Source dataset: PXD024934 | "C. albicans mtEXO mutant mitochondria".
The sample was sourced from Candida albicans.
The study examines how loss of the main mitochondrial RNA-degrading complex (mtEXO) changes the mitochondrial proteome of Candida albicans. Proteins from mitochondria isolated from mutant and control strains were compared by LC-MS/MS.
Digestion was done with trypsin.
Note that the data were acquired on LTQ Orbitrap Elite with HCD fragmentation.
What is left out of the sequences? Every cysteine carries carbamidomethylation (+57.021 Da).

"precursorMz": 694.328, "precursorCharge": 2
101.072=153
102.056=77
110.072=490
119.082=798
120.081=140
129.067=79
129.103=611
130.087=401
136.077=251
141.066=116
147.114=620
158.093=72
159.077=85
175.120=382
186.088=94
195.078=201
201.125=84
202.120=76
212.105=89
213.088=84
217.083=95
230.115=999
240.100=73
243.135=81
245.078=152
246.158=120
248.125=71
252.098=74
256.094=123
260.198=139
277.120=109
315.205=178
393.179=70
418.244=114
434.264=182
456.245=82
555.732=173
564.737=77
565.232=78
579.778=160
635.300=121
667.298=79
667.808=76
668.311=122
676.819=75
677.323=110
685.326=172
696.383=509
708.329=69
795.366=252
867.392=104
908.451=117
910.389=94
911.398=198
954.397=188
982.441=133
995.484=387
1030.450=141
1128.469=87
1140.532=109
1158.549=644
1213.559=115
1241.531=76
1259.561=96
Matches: {"TQYSLSHDSSLK, carrying a sodium ion in place of a proton (+21.982 Da) at an undetermined site": 0.90}
Protein: Mis12p (MIS12, A0A1D8PRL4) | Taxon: Candida albicans | Precursor neutral mass: 1386.641 Da
Fragment assignments:
101.072=153 imm(Q)
102.056=77 unassigned
110.072=490 imm(H)
119.082=798 unassigned
120.081=140 unassigned
129.067=79 unassigned
129.103=611 y1-H2O
130.087=401 y1-NH3
136.077=251 imm(Y)
141.066=116 unassigned
147.114=620 y1
158.093=72 unassigned
159.077=85 unassigned
175.120=382 unassigned
186.088=94 unassigned
195.078=201 unassigned
201.125=84 internal SL
202.120=76 a2
212.105=89 b2-H2O
213.088=84 b2-NH3
217.083=95 unassigned
230.115=999 b2
240.100=73 unassigned
243.135=81 unassigned
245.078=152 unassigned
246.158=120 unassigned
248.125=71 unassigned
252.098=74 unassigned
256.094=123 unassigned
260.198=139 y2
277.120=109 unassigned
315.205=178 unassigned
393.179=70 b3
418.244=114 unassigned
434.264=182 y4
456.245=82 unassigned
555.732=173 b10-H2O 2+
564.737=77 b10 2+
565.232=78 unassigned
579.778=160 y10 2+
635.300=121 y11-NH3 2+
667.298=79 unassigned
667.808=76 unassigned
668.311=122 unassigned
676.819=75 unassigned
677.323=110 unassigned
685.326=172 p-H2O 2+
696.383=509 unassigned
708.329=69 y6
795.366=252 y7
867.392=104 unassigned
908.451=117 y8
910.389=94 unassigned
911.398=198 unassigned
954.397=188 b8
982.441=133 unassigned
995.484=387 y9
1030.450=141 unassigned
1128.469=87 b10
1140.532=109 y10-H2O
1158.549=644 y10
1213.559=115 unassigned
1241.531=76 unassigned
1259.561=96 unassigned